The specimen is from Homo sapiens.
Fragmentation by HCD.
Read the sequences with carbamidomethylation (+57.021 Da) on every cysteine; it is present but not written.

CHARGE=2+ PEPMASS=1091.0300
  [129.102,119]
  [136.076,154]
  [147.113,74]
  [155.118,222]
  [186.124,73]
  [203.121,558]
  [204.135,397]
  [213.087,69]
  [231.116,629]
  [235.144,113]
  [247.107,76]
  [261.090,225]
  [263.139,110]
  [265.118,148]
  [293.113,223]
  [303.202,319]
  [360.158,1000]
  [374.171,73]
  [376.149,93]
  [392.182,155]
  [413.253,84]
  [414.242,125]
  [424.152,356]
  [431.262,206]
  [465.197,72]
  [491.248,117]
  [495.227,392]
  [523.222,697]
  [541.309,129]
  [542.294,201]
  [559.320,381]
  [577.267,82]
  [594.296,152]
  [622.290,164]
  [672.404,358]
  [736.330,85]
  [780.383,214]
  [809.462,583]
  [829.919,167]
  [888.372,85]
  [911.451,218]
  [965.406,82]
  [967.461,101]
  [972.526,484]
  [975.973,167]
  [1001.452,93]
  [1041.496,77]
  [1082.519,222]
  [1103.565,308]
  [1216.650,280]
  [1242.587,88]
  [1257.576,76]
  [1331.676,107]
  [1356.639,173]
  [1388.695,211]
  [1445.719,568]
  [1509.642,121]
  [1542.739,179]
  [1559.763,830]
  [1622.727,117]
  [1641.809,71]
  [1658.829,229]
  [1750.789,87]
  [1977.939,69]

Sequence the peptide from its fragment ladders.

Precursor m/z 1091.0300, charge 2+, neutral mass 2180.045 Da.

Take water plus a proton (19.018) as the start and read the y series from the C-terminus:
y1 147.113: +128.095 = K
y2 204.135: +57.022 = G
y3 303.202: +99.067 = V
y4 431.262: +128.060 = Q
y5 559.320: +128.058 = Q
y6 672.404: +113.084 = L/I
y7 809.462: +137.058 = H
y8 972.526: +163.064 = Y
y9 1103.565: +131.039 = M
y10 1216.650: +113.085 = L/I
y11 1331.676: +115.026 = D
y12 1388.695: +57.019 = G
y13 1445.719: +57.024 = G
y14 1559.763: +114.044 = N
y15 1658.829: +99.066 = V
Step from the final y ion to the whole peptide (MH+): 522.22 = residues left unassigned

The b ions, taken from the N-terminus, build up from a proton (1.007):
b2 231.116: +230.109 = a mass that would fit E + T, or M + V
b3 360.158: +129.042 = E
b4 523.222: +163.064 = Y
b5 622.290: +99.068 = V
b6 736.330: +114.040 = N
b ion 965.406: +229.076 = a mass that would fit D + N
b ion 1509.642: +544.236 = residues left unassigned
b ion 1622.727: +113.085 = L/I
b ion 1750.789: +128.062 = Q

Reading, N- to C-terminus: <230.109>EYVNGGDLMYHLQQVGK (unresolved stretches are given as masses). L stands for leucine or isoleucine, which have the same mass.

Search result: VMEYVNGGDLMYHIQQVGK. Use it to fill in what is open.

Gap 230.109 -> VM (230.109)
Total: 2180.039 Da calculated, 2180.045 Da from the precursor.

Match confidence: 99%
Assigned peaks: [(147.113, "y1"), (204.135, "y2"), (303.202, "y3"), (431.262, "y4"), (559.320, "y5"), (672.404, "y6"), (809.462, "y7"), (972.526, "y8"), (1103.565, "y9"), (1216.650, "y10"), (1331.676, "y11"), (1388.695, "y12"), (1445.719, "y13"), (1559.763, "y14"), (780.383, "y14^2"), (1658.829, "y15"), (829.919, "y15^2"), (911.451, "y16^2"), (975.973, "y17^2"), (1041.496, "y18^2"), (231.116, "b2"), (360.158, "b3"), (523.222, "b4"), (622.290, "b5"), (736.330, "b6"), (965.406, "b9"), (1509.642, "b13"), (1622.727, "b14"), (1750.789, "b15"), (129.102, "y1-H2O"), (186.124, "y2-H2O"), (413.253, "y4-H2O"), (542.294, "y5-NH3"), (1542.739, "y14-NH3"), (1641.809, "y15-NH3"), (967.461, "y17-NH3^2"), (203.121, "a2"), (495.227, "a4"), (594.296, "a5"), (1082.519, "precursor-NH3^2"), (235.144, "int. YV-CO"), (261.090, "int. ME"), (263.139, "int. YV"), (265.118, "int. EY-CO"), (293.113, "int. EY"), (374.171, "int. EYV-H2O"), (392.182, "int. EYV"), (424.152, "int. MEY"), (136.076, "Imm-Y")]